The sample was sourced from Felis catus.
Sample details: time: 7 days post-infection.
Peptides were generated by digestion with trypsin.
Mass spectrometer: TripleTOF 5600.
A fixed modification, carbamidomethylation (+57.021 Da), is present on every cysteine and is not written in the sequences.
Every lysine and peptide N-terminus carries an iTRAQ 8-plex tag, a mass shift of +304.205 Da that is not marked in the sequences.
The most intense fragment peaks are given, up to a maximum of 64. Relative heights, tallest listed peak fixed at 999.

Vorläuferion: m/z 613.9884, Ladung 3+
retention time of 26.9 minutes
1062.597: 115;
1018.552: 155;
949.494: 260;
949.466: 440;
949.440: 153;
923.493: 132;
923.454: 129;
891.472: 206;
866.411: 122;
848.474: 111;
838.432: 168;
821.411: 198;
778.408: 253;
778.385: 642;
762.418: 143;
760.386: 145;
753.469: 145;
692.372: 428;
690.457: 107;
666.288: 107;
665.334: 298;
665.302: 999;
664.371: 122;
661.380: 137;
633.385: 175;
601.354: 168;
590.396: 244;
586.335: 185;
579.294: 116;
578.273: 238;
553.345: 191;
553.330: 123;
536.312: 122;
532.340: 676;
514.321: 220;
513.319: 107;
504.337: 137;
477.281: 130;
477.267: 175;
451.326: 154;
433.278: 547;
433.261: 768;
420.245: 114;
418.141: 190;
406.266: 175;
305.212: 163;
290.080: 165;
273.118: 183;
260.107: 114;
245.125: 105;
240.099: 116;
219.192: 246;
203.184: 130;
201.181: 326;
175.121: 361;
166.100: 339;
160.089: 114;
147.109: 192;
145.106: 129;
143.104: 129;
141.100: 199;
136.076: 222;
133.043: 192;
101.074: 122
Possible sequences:
  QVCEQLISGQMSR | 0.90
Elemental formula: C68[13C]7H130N23[15N]O25S2; Monoisotopic mass: 1838.9286 Da; Precursor error: +8.0 ppm; Intensity explained: 44%; From protein: Collagen type XII alpha 1 chain (COL12A1, A0ABI7XGY5); Location: 2909-2921; Organism: Felis catus; Order not fixed by the main ion series: G9-S12
Peak assignments:
imm(C(cam)) 133.043
y1 175.121
y2-NH3 245.125
SGQ internal 273.118
whole tag 305.212
CEQ internal 418.141
b1 433.278
a2 504.337
b2-H2O 514.321
b2 532.340
y5 578.273
a3 664.371
y6 665.302
b3 692.372
y7-H2O 760.386
y7 778.385
b4 821.411
y8 891.472
b5 949.466